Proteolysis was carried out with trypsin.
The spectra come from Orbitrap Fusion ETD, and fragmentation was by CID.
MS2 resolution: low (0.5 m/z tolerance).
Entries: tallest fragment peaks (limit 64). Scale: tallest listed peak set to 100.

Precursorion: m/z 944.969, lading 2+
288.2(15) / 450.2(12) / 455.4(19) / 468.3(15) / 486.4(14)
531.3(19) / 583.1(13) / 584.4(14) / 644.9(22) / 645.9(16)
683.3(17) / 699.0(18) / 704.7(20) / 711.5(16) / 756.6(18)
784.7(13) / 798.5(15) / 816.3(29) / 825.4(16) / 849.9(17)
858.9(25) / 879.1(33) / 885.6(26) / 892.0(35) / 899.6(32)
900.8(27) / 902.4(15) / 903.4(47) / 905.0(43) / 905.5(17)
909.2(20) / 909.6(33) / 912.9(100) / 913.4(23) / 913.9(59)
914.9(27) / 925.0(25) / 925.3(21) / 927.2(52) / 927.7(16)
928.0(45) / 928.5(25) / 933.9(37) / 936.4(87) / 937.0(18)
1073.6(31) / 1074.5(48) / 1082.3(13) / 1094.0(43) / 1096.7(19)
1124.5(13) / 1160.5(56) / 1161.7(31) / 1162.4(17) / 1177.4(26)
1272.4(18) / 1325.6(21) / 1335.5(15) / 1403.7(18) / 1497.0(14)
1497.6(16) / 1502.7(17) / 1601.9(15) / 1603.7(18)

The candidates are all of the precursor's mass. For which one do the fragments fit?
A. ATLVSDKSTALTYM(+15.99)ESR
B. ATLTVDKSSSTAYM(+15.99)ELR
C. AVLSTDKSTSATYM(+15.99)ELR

Final answer: B, ATLTVDKSSSTAYM(+15.99)ELR.

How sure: 85%
Competing matches: ATLTVDKSSSATYM(+15.99)ELR (15%)
Ion assignments for the first candidate:
936.4  p-H2O++
1160.5  y10
1074.5  b11-NH3
903.4  b9
909.6  y16++
899.6  y7
1073.6  y9
1161.7  y10 M+1
816.3  b8
885.6  b9-H2O
858.9  y15++
644.9  y11++
1325.6  b13
1603.7  y14
1403.7  y12
1162.4  b12
1502.7  y13
711.5  b7-H2O
798.5  y6 or b8-H2O
288.2  y2
468.3  b5-H2O
1601.9  b15
486.4  b5
583.1  b6-H2O